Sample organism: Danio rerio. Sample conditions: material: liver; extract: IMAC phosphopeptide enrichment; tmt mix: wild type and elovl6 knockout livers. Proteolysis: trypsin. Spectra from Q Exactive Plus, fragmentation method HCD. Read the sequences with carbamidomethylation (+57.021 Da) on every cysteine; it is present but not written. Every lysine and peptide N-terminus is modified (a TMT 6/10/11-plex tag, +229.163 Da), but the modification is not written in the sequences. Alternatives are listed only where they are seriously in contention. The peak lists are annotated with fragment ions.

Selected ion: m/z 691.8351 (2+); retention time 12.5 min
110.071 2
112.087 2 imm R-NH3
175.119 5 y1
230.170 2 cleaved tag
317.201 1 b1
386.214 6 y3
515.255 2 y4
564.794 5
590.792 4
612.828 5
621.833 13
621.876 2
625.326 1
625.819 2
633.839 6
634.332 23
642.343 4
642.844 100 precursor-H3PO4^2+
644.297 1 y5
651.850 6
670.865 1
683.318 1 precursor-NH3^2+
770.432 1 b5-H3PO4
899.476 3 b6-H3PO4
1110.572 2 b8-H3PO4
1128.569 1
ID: SVS[+79.9663]REEPNR
Match probability: 90%
Next best: S[+79.9663]VSREEPNR (prob. 5%)
Modified residues: phosphorylation on S3; Chemical formula: C50[13C]4H93N17[15N]O22P; Precursor error: +0.2 ppm; Share of listed intensity explained: 63%; Bonds covered: 5 of 8; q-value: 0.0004; Organism: Danio rerio; Neutral mass: 1381.656 Da; Order not fixed by the main ion series: V2-R4, P7-N8